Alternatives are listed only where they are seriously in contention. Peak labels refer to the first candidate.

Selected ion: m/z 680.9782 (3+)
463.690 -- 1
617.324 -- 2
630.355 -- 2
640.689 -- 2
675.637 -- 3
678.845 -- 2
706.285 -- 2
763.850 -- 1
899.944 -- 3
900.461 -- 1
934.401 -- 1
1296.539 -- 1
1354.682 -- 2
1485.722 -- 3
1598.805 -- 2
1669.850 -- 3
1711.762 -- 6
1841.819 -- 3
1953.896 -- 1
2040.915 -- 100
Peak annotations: 630.355 y(6) | 1711.762 y(15) | 1953.896 y(17) +LE | 1296.539 b(11) | 678.845 y(12)-H2O 2+ | 2040.915 precursor
Putative IDs:
1. SLEADLMQLQEDLAAAER with a calcium ion in place of two protons (+37.947 Da); the site is not settled (prob. 40%)
Neutral mass: 2039.913 Da

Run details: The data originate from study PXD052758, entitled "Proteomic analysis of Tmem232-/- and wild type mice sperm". Derived from Mus musculus. Experimental condition: material: sperm from caudal epididymis; time: 8 weeks old; multiplexed genotypes: Tmem232 knockout and wild type. Proteolysis: trypsin. Mass spectrometer used: timsTOF Pro. Where isotope peaks gave a fragment's charge, it was converted to its singly charged m/z.